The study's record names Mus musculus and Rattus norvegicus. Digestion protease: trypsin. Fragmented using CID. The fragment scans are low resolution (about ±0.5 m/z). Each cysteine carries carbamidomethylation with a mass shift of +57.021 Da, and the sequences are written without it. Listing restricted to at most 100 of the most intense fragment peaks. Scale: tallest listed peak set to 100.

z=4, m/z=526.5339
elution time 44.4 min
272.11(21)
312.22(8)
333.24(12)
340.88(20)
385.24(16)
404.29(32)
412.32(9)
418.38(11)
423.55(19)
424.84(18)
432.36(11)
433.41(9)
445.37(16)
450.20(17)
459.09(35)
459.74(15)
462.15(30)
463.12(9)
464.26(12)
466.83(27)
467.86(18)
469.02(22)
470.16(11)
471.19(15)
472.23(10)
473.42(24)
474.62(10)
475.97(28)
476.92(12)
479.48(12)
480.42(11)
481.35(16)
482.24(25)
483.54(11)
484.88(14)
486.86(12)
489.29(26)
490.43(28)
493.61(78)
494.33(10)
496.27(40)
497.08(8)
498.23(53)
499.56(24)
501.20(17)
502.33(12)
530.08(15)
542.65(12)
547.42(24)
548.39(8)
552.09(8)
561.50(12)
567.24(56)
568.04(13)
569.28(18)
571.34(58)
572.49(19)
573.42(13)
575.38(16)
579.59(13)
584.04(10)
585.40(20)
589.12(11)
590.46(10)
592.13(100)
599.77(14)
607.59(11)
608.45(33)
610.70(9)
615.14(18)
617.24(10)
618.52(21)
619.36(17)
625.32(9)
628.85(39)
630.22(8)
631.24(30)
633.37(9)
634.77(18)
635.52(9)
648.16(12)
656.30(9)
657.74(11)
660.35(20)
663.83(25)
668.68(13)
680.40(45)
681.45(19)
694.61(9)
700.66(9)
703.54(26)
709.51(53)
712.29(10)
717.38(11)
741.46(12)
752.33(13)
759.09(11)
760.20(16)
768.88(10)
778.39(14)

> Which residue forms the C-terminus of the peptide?
Residue: lysine (K).

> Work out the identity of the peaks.
404.29 -> y4 | 567.24 -> y5 +Y | 680.40 -> y6 +L | 709.51 -> y13++ | 759.09 -> y14++ +V | 592.13 -> y17+++ +GEA | 493.61 -> b11++ | 498.23 -> b6-H2O | 568.04 -> y5 isotope | 681.45 -> y6 isotope

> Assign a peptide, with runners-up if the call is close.
GGSQGEAVGELPRGKLYSLGK, 98%

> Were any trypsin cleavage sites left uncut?
2 altogether: after R13 and K15.

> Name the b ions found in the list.
b11.

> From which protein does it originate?
2',3'-cyclic-nucleotide 3'-phosphodiesterase (Cnp, P16330, Mus musculus), residues 356 to 376.

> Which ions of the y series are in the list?
y4, y5, y6, y13, y14 and y17.